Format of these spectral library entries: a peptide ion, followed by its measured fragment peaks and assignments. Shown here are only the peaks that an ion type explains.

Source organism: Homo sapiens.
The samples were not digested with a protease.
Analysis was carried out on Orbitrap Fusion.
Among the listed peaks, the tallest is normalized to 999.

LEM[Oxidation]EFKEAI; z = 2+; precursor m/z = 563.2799
102.05(174) (immonium E)
120.08(697) (immonium F)
132.10(688) (y1+)
203.14(258) (y2+)
215.14(999) (a2+)
243.13(961) (b2+)
390.17(194) (b3+)
460.28(296) (y4+)
883.42(321) (y7+)
Assignment confidence: 0.95

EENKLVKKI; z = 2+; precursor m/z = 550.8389
102.06(201) (a1+)
228.17(121) (internal VK)
231.10(316) (a2+)
241.08(201) (b2-H2O+)
243.15(239) (internal NK)
243.17(172) (y2-NH3+)
257.20(359) (internal KK)
259.09(159) (b2+)
260.20(738) (y2+)
341.26(102) (internal KLV)
355.13(141) (b3-H2O+)
356.23(84) (internal NKL)
388.29(366) (y3+)
421.80(183) (y7++)
455.30(194) (internal NKLV)
469.35(214) (y4-H2O+)
483.22(228) (b4-H2O+)
485.29(622) (b8++)
487.36(233) (y4+)
501.23(178) (b4+)
596.31(999) (b5-H2O+)
597.29(121) (b5-NH3+)
600.45(310) (y5+)
614.32(420) (b5+)
695.37(630) (b6-H2O+)
696.36(107) (b6-NH3+)
713.38(482) (b6+)
728.54(150) (y6+)
823.47(212) (b7-H2O+)
825.56(83) (y7-NH3+)
841.48(147) (b7+)
842.58(298) (y7+)
951.56(819) (b8-H2O+)
953.62(138) (y8-H2O+)
969.57(147) (b8+)
Assignment confidence: 0.99

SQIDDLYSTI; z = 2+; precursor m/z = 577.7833
101.07(51) (immonium Q)
132.10(391) (y1+)
136.08(691) (immonium Y)
161.09(145) (internal ST-CO)
171.08(73) (internal ST-H2O)
188.10(52) (a2+)
189.09(272) (internal ST)
198.09(59) (b2-H2O+)
199.07(121) (b2-NH3+)
201.12(76) (internal ID-CO)
215.14(238) (y2-H2O+)
216.10(999) (b2+)
229.12(120) (internal ID)
231.06(84) (internal DD)
233.09(115) (internal YS-H2O)
233.15(541) (y2+)
249.16(79) (internal LY-CO)
251.10(64) (internal YS)
277.15(70) (internal LY)
302.17(123) (y3-H2O+)
311.17(54) (b3-H2O+)
329.18(134) (b3+)
344.15(955) (internal IDD)
426.20(53) (b4-H2O+)
427.18(80) (b4-NH3+)
444.21(104) (b4+)
457.23(143) (internal IDDL)
507.21(187) (internal DDLY)
541.23(293) (b5-H2O+)
542.21(96) (b5-NH3+)
559.24(318) (b5+)
644.33(115) (a6+)
654.31(121) (b6-H2O+)
655.29(72) (b6-NH3+)
672.32(231) (b6+)
Assignment confidence: 0.99

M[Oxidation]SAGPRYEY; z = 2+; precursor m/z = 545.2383
102.05(57) (immonium E)
136.08(188) (immonium Y)
171.08(83) (b2-CH4SO+)
182.08(177) (y1+)
207.08(141) (a2+)
235.07(203) (b2+)
242.11(28) (b3-CH4SO+)
293.11(106) (y2-H2O+)
306.11(75) (b3+)
462.72(55) (y8-H2O++)
727.34(453) (y5+)
766.35(25) (y6-H2O+)
784.36(999) (y6+)
844.40(69) (b8-CH4SO+)
855.40(865) (y7+)
908.39(29) (b8+)
924.42(72) (y8-H2O+)
942.43(653) (y8+)
Assignment confidence: 0.99

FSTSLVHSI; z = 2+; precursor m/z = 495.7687
110.07(342) (immonium H)
120.08(999) (immonium F)
132.10(284) (y1+)
201.12(42) (y2-H2O+)
207.11(280) (a2+)
217.10(33) (b2-H2O+)
219.13(61) (y2+)
338.18(169) (y3-H2O+)
356.19(323) (y3+)
437.25(50) (y4-H2O+)
455.26(44) (y4+)
655.38(48) (y6+)
756.42(57) (y7+)
843.46(38) (y8+)
859.43(55) (b8+)
Assignment confidence: 0.99